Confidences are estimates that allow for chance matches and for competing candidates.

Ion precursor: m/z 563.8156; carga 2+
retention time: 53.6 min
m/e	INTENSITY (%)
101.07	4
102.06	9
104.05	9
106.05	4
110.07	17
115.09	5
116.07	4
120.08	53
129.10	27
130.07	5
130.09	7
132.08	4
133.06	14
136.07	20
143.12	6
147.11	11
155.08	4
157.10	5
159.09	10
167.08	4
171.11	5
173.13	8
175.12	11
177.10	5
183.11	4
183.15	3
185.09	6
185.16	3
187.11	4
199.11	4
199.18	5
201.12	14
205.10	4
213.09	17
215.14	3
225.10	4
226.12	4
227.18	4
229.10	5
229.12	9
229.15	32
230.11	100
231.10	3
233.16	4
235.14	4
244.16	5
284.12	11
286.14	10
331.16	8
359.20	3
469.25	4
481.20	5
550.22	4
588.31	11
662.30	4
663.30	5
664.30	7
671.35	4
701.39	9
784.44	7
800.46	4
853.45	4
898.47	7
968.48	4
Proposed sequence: KGEWVALNPL
Confidence in the match: possible
Runners-up: n/a
Observed mass: 1125.617 Da
Peak identities: immonium E (102.06), immonium W (159.09), y2 (229.15), b6 (671.35), b7 (784.44), b8 (898.47)

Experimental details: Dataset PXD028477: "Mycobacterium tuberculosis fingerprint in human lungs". The study covers Homo sapiens and Mycobacterium tuberculosis H37Rv. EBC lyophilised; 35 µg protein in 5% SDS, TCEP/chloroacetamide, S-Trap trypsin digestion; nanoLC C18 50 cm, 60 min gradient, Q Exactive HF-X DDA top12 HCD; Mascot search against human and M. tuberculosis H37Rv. The sample: material: exhaled breath condensate; extract: total protein, trypsin digest. Digestion was done with trypsin. Data acquired on Q Exactive HF-X.